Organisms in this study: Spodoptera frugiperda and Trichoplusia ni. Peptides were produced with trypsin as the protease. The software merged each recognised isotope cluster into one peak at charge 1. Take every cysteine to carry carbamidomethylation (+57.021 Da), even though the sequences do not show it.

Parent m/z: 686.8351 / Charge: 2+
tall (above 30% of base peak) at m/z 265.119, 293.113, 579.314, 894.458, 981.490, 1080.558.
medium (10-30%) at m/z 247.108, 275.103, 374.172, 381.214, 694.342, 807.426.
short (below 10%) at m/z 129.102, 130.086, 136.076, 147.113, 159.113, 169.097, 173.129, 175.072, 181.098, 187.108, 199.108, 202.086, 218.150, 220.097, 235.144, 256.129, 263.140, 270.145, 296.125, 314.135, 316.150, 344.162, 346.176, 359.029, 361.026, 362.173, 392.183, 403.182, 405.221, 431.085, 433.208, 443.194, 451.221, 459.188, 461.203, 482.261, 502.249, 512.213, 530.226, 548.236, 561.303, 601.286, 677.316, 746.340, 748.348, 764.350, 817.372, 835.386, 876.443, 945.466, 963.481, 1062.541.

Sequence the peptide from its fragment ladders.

Neutral precursor mass: 1371.656 Da, from m/z 686.8351 at charge 2+.

y ions read from the C-terminal end; the starting point is water plus a proton (19.018):
y1 147.113: +128.095 = K
y2 218.150: +71.037 = A
y3 381.214: +163.064 = Y
y4 482.261: +101.047 = T
y5 579.314: +97.053 = P
y6 694.342: +115.028 = D
y7 807.426: +113.084 = L/I
y8 894.458: +87.032 = S
y9 981.490: +87.032 = S
y10 1080.558: +99.068 = V
Last y ion to MH+: 292.10 = a gap (could be E + Y, in either order)

b ladder as read from the N-terminus, with a proton (1.007) as the base:
b2 293.113: +292.106 = a gap (could be E + Y, in either order)
b3 392.183: +99.070 = V

Sequence with mass gaps: [292.106]VSSLDPTYAK. Leu and Ile weigh the same, so both are written L.

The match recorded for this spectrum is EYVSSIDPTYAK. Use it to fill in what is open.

Gap 292.106 -> EY (292.106)
Calculated mass 1371.656 Da; observed 1371.656 Da.

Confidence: 99%
Peak annotations: 147.113 = y1 | 218.150 = y2 | 381.214 = y3 | 482.261 = y4 | 579.314 = y5 | 694.342 = y6 | 807.426 = y7 | 894.458 = y8 | 981.490 = y9 | 1080.558 = y10 | 293.113 = b2 | 392.183 = b3 | 129.102 = y1-H2O | 130.086 = y1-NH3 | 561.303 = y5-H2O | 677.316 = y6-NH3 | 876.443 = y8-H2O | 963.481 = y9-H2O | 1062.541 = y10-H2O | 275.103 = b2-H2O | 374.172 = b3-H2O | 461.203 = b4-H2O | 548.236 = b5-H2O | 265.119 = a2 | 159.113 = internal-VS-CO | 169.097 = internal-VS-H2O | 175.072 = internal-SS | 181.098 = internal-PT-H2O | 187.108 = internal-VS | 199.108 = internal-PT | 235.144 = internal-YV-CO | 263.140 = internal-YV | 296.125 = internal-DPT-H2O | 314.135 = internal-DPT | 316.150 = internal-SID | 344.162 = internal-PTY-H2O | 362.173 = internal-PTY | 403.182 = internal-SSID | 433.208 = internal-PTYA | 136.076 = Y immonium